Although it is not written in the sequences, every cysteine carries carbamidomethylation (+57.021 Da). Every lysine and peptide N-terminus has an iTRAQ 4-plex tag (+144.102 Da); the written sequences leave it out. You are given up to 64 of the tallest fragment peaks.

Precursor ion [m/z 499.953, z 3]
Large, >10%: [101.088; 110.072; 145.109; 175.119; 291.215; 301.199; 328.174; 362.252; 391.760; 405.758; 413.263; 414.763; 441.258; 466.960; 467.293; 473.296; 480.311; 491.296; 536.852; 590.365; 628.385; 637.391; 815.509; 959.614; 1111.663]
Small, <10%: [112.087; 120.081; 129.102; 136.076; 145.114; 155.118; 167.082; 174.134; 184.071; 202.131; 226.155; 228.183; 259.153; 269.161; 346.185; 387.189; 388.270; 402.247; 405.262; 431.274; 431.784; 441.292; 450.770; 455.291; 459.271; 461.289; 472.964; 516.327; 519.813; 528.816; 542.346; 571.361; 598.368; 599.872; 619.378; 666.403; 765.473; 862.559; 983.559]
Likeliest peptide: GGS(ph)LPKVEAK 99%
Elemental formula: C55[13C]9H113N15[15N]3O20P
Calculated mass: 1496.8329 Da
Backbone bonds with an ion: 9 of 9
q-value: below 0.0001
Source protein: Nucleophosmin (Npm1, Q61937)
Position in protein: 256-265
Observed mass: 1496.837 Da
Residues whose order the peaks leave open: none
Fragment ions: y1 +K at 291.215, y2 +A at 362.252, y3 +E at 491.296, y4 +V at 590.365, y5 +K at 862.559, y5++ at 431.784, y6 +P at 959.614, y6++ at 480.311, y7++ +L at 536.852, b1 +G at 202.131, b2 +G at 259.153, y8-H3PO4++ at 571.361, y9-H3PO4++ at 599.872, b3-H3PO4 at 328.174, b4-H3PO4 at 441.258, b6-H3PO4++ at 405.758, b7-H3PO4++ at 455.291, b8-H3PO4++ at 519.813, a1 at 174.134, prec-H3PO4+++ at 467.293, internal PKVE at 598.368, cleaved tag at 145.109

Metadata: The sample material stems from Mus musculus. Conditions of this sample: material: primary astrocytes; extract: singly phosphorylated peptides; fraction: 2. Protease for the digest: trypsin. The measurements were made on Q Exactive.